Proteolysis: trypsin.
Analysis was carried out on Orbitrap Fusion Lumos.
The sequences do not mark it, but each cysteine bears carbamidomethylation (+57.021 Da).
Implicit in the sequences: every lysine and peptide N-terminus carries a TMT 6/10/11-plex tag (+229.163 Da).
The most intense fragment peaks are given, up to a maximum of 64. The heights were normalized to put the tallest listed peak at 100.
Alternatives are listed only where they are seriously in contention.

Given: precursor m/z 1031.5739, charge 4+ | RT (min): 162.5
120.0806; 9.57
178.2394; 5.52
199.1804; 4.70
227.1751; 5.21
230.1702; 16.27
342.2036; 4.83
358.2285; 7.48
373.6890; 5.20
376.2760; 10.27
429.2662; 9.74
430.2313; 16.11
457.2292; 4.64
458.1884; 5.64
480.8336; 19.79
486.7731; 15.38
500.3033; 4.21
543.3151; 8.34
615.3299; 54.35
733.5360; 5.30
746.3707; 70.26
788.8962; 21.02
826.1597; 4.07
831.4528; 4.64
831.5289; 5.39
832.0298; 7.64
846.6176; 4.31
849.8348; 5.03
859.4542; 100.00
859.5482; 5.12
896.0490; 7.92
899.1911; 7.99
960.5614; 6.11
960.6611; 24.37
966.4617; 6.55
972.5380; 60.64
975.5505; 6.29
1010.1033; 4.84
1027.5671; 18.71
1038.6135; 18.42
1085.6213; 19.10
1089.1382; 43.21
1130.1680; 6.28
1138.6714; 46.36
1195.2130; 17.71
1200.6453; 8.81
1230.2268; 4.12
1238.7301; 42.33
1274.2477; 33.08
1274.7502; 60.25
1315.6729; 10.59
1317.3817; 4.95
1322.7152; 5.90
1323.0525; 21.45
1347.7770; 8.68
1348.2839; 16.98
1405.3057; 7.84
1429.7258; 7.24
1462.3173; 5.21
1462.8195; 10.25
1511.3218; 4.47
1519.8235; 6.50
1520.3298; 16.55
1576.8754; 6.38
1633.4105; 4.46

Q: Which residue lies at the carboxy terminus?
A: Lysine, written K.

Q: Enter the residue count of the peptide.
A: Residue count: 31.

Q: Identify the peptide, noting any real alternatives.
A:
1) QAADMILLDDNFASIVTGVEEGRLIFDNLKK | confident

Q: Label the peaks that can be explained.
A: 120.0806 [immonium F], 199.1804 [int IL-CO], 227.1751 [int IL], 230.1702 [cleaved tag], 342.2036 [int LLD], 358.2285 [b1], 376.2760 [y1], 429.2662 [b2], 457.2292 [int LLDD], 458.1884 [int LDDN], 480.8336 [y4++], 500.3033 [b3], 615.3299 [b4], 733.5360 [y2], 746.3707 [b5], 826.1597 [y18+++], 831.5289 [y10++], 832.0298 [y10++ isotope], 846.6176 [y3], 849.8348 [y19+++], 859.4542 [b6], 896.0490 [y11++], 960.5614 [y12++], 960.6611 [y4], 972.5380 [b7], 1010.1033 [y13++], 1038.6135 [y14++], 1085.6213 [b8], 1089.1382 [y15++], 1130.1680 [y16-NH3++], 1138.6714 [y16++], 1195.2130 [y17++], 1200.6453 [b9], 1230.2268 [y18-NH3++], 1238.7301 [y18++], 1274.2477 [y19++], 1274.7502 [y19++ isotope], 1315.6729 [b10], 1347.7770 [y20++], 1348.2839 [y20++ isotope], 1429.7258 [b11], 1462.3173 [y22++], 1462.8195 [y22++ isotope], 1511.3218 [y23-NH3++], 1519.8235 [y23++], 1520.3298 [y23++ isotope]

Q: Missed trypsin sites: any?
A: Missed after R23 and K30; count 2.